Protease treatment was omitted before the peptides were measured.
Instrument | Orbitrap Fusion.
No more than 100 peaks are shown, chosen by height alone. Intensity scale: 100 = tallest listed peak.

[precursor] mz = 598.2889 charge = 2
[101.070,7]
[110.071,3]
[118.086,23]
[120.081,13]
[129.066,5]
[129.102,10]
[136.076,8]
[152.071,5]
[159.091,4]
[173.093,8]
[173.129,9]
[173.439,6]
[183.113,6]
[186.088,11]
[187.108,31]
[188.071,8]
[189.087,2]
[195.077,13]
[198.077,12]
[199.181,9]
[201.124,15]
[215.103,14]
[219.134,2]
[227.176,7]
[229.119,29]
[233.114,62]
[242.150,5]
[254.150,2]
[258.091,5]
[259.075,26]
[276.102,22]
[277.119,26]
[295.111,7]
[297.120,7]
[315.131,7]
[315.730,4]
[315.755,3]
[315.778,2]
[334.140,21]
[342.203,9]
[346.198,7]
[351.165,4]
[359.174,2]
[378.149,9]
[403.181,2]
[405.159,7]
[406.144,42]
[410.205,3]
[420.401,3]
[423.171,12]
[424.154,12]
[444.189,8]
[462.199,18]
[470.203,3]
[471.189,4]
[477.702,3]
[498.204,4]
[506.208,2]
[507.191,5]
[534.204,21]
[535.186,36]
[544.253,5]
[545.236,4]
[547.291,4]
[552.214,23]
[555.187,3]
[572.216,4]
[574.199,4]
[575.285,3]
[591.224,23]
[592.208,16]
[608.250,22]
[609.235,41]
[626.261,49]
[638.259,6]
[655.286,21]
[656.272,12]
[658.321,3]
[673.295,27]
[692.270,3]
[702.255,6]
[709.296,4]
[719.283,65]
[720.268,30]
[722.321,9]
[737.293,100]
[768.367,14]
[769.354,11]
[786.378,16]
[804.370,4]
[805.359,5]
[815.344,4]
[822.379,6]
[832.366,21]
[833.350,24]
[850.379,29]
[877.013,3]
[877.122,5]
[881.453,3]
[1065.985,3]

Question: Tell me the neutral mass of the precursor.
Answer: Using (m/z − 1.00728) × 2, the mass is 1194.563 Da.

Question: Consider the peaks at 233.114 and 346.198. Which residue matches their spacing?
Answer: Measured gap 113.084 versus residue mass 113.084: a match to leucine or isoleucine (L/I).

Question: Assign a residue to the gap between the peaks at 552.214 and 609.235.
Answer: The residue mass of glycine (G) is 57.021, which matches the gap of 57.021.

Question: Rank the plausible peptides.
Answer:
#1 QM(+15.99)FEGQILDV (confidence 0.99)

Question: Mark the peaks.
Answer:
737.293 b6+
719.283 b6-H2O+
233.114 y2+
406.144 b3-NH3+
609.235 b5+
535.186 b4-NH3+
720.268 b6-NH3+
229.119 internal LD
850.379 b7+
673.295 b6-CH4SO+
259.075 b2-NH3+
277.119 internal FE
833.350 b7-NH3+
552.214 b4+
591.224 b5-H2O+
118.086 y1+
276.102 b2+
832.366 b7-H2O+
534.204 b4-H2O+
334.140 internal FEG
462.199 internal FEGQ
786.378 b7-CH4SO+
592.208 b5-NH3+
201.124 internal LD-CO
215.103 y2-H2O+
120.081 immonium F
424.154 internal M(+15.99)FE
423.171 b3+
186.088 internal GQ
342.203 internal ILD
199.181 internal IL-CO
315.131 internal EGQ
295.111 internal M(+15.99)F
297.120 internal EGQ-H2O
101.070 a1+
346.198 y3+
227.176 internal IL
405.159 b3-H2O+
822.379 a7+
258.091 b2-H2O+
242.150 internal QI
709.296 a6+
545.236 b5-CH4SO+
359.174 b3-CH4SO+

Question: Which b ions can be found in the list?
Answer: b2, b3, b4, b5, b6 and b7.

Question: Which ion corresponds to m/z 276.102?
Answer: The peak at m/z 276.102 comes from b2+, that is, the first 2 residues (QM), charge 1+.

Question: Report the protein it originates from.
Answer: Beta/gamma crystallin domain-containing protein 2 (CRYBG2, Q8N1P7), residues 1622 to 1631.

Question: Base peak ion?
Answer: The annotation at m/z 737.293 is b6+, which stands for the first 6 residues (QMFEGQ), charge 1+.